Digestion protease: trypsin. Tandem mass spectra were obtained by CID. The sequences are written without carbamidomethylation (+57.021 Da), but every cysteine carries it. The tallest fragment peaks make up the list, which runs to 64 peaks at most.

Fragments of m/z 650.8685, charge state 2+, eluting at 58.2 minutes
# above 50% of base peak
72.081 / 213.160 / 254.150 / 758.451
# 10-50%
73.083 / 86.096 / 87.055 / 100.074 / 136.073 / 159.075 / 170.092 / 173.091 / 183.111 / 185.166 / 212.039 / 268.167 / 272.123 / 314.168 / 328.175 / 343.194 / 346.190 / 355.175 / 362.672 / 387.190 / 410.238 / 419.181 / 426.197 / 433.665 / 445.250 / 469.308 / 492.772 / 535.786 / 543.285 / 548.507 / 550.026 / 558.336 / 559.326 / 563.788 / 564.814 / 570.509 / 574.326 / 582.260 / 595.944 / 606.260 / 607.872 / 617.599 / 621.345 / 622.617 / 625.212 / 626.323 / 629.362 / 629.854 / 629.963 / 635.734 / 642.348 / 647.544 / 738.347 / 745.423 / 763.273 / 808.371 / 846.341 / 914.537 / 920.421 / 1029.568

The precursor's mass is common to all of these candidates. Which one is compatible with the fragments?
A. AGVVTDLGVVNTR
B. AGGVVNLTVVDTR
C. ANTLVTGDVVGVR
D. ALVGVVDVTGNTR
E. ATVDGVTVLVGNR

Answer: E (ATVDGVTVLVGNR). The counts of b and y ions that match are 2 for A, 0 for B, 0 for C, 0 for D and 10 for E.

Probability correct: 99%
Assignments: 72.081 immonium V | 73.083 immonium V isotope | 86.096 immonium L/I | 87.055 immonium N | 173.091 b2 | 254.150 b3-H2O | 272.123 internal-VDG | 346.190 y3 | 387.190 b4 | 426.197 b5-H2O | 445.250 y4 | 543.285 b6 | 558.336 y5 | 564.814 y11 2+ | 626.323 b7-H2O | 642.348 parent-NH3 2+ | 758.451 y7 | 914.537 y9 | 1029.568 y10